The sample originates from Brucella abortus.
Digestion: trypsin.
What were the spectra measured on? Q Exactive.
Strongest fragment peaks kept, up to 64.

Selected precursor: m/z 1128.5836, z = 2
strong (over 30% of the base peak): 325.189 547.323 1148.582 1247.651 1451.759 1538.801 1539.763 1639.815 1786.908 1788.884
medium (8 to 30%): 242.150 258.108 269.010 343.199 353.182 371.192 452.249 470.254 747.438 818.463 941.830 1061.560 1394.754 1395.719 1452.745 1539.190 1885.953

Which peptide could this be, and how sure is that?
#1 EAGLVFTSGFVSNEASISTIAR: confident

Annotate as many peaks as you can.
{"y5": 547.32, "y7": 747.44, "y8": 818.46, "y10": 1061.56, "y11": 1148.58, "y12": 1247.65, "y13": 1394.75, "y14": 1451.76, "y15": 1538.80, "y16": 1639.82, "y17": 1786.91, "y18": 1885.95, "b3": 258.11, "b4": 371.19, "b5": 470.25, "b4-H2O": 353.18, "b5-H2O": 452.25, "a4": 343.20, "int(AGL)": 242.15}

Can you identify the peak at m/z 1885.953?
The ion at m/z 1885.953 is y18, corresponding to the last 18 residues (VFTSGFVSNEASISTIAR), charge 1+.

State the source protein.
5-aminolevulinate synthase (hemA, Q57F39), residues 106 to 127.

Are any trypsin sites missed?
None were missed.

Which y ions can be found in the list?
y5, y7, y8, y10, y11, y12, y13, y14, y15, y16, y17 and y18.